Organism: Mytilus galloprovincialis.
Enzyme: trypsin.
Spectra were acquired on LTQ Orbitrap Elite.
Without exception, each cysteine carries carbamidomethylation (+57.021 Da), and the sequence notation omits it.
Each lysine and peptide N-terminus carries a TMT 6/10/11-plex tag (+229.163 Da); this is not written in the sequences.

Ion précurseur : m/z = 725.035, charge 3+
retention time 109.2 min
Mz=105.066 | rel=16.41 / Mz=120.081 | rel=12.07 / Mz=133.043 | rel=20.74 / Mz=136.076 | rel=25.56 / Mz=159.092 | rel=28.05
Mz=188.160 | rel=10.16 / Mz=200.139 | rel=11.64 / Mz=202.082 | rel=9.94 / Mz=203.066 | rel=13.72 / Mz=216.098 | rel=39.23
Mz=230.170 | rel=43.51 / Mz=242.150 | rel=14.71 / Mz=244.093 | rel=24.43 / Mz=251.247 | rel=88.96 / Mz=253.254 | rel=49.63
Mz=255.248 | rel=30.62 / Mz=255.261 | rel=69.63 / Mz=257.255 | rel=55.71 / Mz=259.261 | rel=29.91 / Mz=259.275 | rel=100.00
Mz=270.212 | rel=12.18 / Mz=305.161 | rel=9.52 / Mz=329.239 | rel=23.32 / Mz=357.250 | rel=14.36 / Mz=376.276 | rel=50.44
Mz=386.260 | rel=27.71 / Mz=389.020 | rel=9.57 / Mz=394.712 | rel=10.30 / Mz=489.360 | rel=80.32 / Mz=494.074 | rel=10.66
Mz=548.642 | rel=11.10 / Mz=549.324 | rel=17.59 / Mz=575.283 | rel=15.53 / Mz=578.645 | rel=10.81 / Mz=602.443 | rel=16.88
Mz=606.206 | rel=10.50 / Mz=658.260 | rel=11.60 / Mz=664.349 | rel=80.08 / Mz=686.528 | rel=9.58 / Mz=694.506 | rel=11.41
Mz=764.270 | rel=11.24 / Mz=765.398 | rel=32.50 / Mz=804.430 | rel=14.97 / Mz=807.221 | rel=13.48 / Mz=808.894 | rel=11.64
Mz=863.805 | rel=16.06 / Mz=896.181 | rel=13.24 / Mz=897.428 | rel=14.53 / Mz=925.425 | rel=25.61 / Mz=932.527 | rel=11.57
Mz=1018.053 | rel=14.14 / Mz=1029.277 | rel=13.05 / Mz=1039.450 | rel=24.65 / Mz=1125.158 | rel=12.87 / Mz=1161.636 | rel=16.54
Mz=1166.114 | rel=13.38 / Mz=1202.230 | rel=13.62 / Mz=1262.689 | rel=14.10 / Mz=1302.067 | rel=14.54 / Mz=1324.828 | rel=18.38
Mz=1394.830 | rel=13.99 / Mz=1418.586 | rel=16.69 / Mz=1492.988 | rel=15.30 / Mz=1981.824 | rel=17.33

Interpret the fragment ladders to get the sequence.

The precursor's neutral mass is 2172.083 Da, given m/z 725.035 and charge 3+.

y series, read from the C-terminus, beginning at water plus a proton (19.018):
y1 376.276: +357.258 = K(+229.16)
y2 489.360: +113.084 = L/I
y3 602.443: +113.083 = L/I
How far from the last y ion to MH+? 1570.65 = residues left unassigned

b series, reading in from the N-terminus, initial value a proton (1.007):
b1 329.239: +328.232 = V with the terminal +229.16
b2 386.260: +57.021 = G
b3 549.324: +163.064 = Y
b4 664.349: +115.025 = D
b5 765.398: +101.049 = T
b6 925.425: +160.027 = C(+57.02)

The complement of y 602.443 lies 646.23 from b 925.425: residues left unassigned

Reading, N- to C-terminus: VGYDTC[gap 646.23]LLK (unresolved stretches are given as masses). L is written for L/I.

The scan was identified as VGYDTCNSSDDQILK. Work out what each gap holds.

NSSDDQ weighs 646.219, for the gap of 646.23.
Whole peptide: calculated 2172.077 Da, measured 2172.083.

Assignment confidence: very high
Ions assigned:
m/z 489.360: y2
m/z 664.349: b4
m/z 376.276: y1
m/z 230.170: whole tag
m/z 765.398: b5
m/z 386.260: b2
m/z 925.425: b6
m/z 136.076: Imm-Y
m/z 329.239: b1
m/z 133.043: Imm-C(cam)
m/z 549.324: b3
m/z 602.443: y3
m/z 897.428: a6